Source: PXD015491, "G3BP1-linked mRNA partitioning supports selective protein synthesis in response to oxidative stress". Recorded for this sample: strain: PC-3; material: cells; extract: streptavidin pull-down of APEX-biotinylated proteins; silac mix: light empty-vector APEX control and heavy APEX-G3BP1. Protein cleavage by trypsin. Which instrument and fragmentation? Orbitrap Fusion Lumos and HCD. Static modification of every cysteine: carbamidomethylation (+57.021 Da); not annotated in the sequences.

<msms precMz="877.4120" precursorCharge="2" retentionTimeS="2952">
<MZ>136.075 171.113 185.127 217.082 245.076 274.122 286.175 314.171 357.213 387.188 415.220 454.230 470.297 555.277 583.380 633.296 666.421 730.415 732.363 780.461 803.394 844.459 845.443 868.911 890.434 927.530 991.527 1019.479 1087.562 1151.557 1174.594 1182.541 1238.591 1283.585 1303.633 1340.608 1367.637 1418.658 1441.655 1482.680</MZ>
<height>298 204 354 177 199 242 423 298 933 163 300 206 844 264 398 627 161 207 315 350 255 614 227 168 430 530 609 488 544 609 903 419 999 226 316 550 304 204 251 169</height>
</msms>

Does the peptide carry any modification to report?
Yes, the following: oxidation on M10 and a heavy SILAC label on R15.

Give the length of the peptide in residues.
Its length is 15 residues.

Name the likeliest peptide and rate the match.
LGTDESCFNM(+15.99)ILATR(+10.01)
Reliability: 0.99

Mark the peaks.
171.113 → b2
185.127 → y1
217.082 → internal TD
245.076 → internal DE
286.175 → y2
357.213 → y3
387.188 → b4
470.297 → y4
583.380 → y5
666.421 → y6-CH4SO
730.415 → y6
780.461 → y7-CH4SO
844.459 → y7
927.530 → y8-CH4SO
991.527 → y8
1087.562 → y9-CH4SO
1151.557 → y9
1174.594 → y10-CH4SO
1238.591 → y10
1303.633 → y11-CH4SO
1367.637 → y11
1418.658 → y12-CH4SO

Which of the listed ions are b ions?
b2 and b4.

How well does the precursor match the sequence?
The error is +2.5 ppm, given a calculated m/z of 877.4098.

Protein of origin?
Annexin A7 (ANXA7, P20073), residues 357 to 371.

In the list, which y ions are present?
y1, y2, y3, y4, y5, y6, y7, y8, y9, y10 and y11.